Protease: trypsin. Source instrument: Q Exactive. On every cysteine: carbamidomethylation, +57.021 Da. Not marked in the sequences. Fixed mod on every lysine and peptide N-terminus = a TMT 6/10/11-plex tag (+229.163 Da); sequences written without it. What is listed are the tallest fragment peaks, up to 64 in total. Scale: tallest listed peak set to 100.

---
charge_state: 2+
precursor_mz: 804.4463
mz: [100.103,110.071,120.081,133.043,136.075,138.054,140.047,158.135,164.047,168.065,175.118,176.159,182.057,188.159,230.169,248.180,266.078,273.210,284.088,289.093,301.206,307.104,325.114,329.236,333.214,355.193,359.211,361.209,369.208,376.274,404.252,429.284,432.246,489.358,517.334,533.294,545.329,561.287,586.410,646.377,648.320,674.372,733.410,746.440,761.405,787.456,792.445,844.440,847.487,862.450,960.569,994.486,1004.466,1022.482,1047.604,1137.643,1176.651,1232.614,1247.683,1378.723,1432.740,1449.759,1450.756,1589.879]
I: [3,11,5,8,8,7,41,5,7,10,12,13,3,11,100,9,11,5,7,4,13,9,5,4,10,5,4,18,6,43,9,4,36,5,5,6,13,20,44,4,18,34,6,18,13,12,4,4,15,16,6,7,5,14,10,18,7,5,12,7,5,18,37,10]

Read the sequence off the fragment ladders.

The precursor appears at m/z 804.4463 with charge 2+; its neutral mass is 1606.878 Da.

y series read C-terminus first; origin at water plus a proton (19.018):
y1 376.274: +357.256 = K(+229.16)
y2 489.358: +113.084 = L/I
y3 586.410: +97.052 = P
y4 746.440: +160.030 = C(+57.02)
y5 847.487: +101.047 = T
y6 960.569: +113.082 = L/I
y7 1047.604: +87.035 = S
y8 1176.651: +129.047 = E
y9 1247.683: +71.032 = A
Difference between MH+ and the last y ion: 360.20 = M with the terminal +229.16

Series: b; read from: N-terminus; start: a proton (1.007):
b1 361.209: +360.202 = M with the terminal +229.16
b2 432.246: +71.037 = A
b3 561.287: +129.041 = E
b4 648.320: +87.033 = S
b5 761.405: +113.085 = L/I
b6 862.450: +101.045 = T
b7 1022.482: +160.032 = C(+57.02)
b9 1232.614: +210.132 = a gap that fits L/I + P (order open)
Taking water and the last b ion from MH+ leaves 357.26 = K(+229.16)

The matched peptide is MAESLTCPLK, calculated mass 1606.883 Da. The mass differences alone cannot distinguish L from I.

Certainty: near certain
Fragment assignments: 230.169 = intact tag, 586.410 = y3, 376.274 = y1, 432.246 = b2, 561.287 = b3, 361.209 = b1, 648.320 = b4, 746.440 = y4, 862.450 = b6, 847.487 = y5, 1022.482 = b7, 761.405 = b5, 1247.683 = y9, 333.214 = a1, 1047.604 = y7, 404.252 = a2, 133.043 = imm. C(cam), 994.486 = a7, 1176.651 = y8, 960.569 = y6, 533.294 = a3, 733.410 = a5, 1004.466 = b7-H2O, 1232.614 = b9, 489.358 = y2, 844.440 = b6-H2O